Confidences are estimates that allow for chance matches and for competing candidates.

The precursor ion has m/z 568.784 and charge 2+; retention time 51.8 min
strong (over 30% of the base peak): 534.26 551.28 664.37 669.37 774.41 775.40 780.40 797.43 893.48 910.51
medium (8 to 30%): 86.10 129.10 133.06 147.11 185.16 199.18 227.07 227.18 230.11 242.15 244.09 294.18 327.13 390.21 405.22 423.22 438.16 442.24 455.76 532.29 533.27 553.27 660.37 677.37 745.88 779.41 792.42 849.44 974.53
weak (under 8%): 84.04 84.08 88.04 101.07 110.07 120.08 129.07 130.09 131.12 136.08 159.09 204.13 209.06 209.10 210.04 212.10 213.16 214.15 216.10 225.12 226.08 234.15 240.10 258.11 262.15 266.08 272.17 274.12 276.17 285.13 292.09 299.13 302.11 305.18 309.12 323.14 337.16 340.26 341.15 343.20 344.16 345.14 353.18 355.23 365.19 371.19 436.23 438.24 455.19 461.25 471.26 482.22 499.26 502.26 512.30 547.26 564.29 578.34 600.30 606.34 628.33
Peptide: DQTQIQEFK (99%)
Modified residues: none; Molecular formula: C49H77N13O18; Monoisotopic mass: 1135.5510 Da; Intensity explained: 46%; Bonds covered: 7 of 8; Termini: one end was not made by the enzyme; Residues whose order the peaks leave open: D1-Q2
Identified fragments: 147.11 = y1 | 294.18 = y2 | 423.22 = y3 | 551.28 = y4 | 664.37 = y5 | 893.48 = y7 | 244.09 = b2 | 345.14 = b3 | 129.10 = y1-H2O | 130.09 = y1-NH3 | 276.17 = y2-H2O | 405.22 = y3-H2O | 533.27 = y4-H2O | 534.26 = y4-NH3 | 774.41 = y6-H2O | 775.40 = y6-NH3 | 502.26 = y8-H2O++ | 226.08 = b2-H2O | 227.07 = b2-NH3 | 327.13 = b3-H2O | 455.19 = b4-H2O | 88.04 = a1 | 216.10 = a2 | 212.10 = QT-H2O internal | 214.15 = QI-CO internal | 230.11 = QT internal | 240.10 = QE-H2O internal | 242.15 = QI internal | 258.11 = QE internal | 343.20 = TQI internal | 353.18 = IQE-H2O internal | 371.19 = IQE internal | 471.26 = QTQI internal | 84.04 = E-H2O immonium | 86.10 = L/I immonium | 101.07 = Q immonium | 120.08 = F immonium

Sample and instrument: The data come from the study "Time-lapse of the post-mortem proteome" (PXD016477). Sample species: Mus musculus. Sample conditions: strain: CBB6F1; material: mandible (dentary); genotype: wild type; treatment: post-mortem at 21 °C; time: 24 h post-mortem. Protein digestion was performed with trypsin. The mass spectrometer was Q Exactive.